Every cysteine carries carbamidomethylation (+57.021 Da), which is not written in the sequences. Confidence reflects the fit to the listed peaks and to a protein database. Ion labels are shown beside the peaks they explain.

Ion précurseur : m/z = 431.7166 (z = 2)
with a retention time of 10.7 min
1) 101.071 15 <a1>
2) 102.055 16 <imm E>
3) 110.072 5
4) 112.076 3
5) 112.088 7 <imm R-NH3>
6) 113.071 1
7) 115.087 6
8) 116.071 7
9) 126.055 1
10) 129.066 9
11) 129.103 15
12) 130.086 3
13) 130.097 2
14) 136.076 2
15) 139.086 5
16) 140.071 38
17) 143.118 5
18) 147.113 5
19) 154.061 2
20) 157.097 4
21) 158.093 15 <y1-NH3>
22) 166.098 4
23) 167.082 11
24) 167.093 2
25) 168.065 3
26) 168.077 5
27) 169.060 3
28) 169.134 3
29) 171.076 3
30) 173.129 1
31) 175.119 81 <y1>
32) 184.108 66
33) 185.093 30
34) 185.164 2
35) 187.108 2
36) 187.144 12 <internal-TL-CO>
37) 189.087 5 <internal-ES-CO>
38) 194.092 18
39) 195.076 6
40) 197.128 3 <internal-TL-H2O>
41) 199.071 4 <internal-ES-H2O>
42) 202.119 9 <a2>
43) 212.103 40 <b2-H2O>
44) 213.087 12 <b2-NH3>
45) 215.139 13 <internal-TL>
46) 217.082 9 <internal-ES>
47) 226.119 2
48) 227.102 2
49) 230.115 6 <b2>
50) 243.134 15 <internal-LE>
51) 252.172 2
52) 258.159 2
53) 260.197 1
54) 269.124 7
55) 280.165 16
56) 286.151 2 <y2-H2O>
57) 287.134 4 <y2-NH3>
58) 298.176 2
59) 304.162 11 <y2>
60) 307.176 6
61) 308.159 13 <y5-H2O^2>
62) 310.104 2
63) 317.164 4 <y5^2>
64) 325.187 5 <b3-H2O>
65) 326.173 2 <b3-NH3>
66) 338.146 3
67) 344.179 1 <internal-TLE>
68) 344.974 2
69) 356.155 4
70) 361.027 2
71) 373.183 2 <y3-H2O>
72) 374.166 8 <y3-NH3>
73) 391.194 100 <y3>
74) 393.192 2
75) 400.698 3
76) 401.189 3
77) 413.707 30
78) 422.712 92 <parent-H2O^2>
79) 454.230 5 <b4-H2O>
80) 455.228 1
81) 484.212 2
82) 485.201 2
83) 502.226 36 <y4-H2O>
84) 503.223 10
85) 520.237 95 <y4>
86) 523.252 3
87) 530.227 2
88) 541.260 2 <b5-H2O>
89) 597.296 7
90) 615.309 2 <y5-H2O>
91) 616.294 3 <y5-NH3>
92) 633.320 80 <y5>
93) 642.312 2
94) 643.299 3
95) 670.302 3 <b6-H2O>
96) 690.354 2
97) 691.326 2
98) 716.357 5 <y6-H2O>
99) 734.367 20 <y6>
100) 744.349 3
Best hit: QTLESER
Confidence: almost certain
Runners-up: none in contention
Modifications: none | Molecular formula: C34H59N11O15 | Theoretical neutral mass: 861.4192 Da | Intensity explained: 66% | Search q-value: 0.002 | Protein match: Myosin-9 (PAL_GLEAN10015410, L5KG11) | Taxon: Pteropus alecto | Precursor neutral mass: 861.419 Da | Order taken from the database: none

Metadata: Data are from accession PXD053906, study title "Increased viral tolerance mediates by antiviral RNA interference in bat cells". In terms of species, the sample is from Pteropus alecto. Proteolysis was carried out with trypsin. MS instrument: Q Exactive HF | fragmentation: HCD.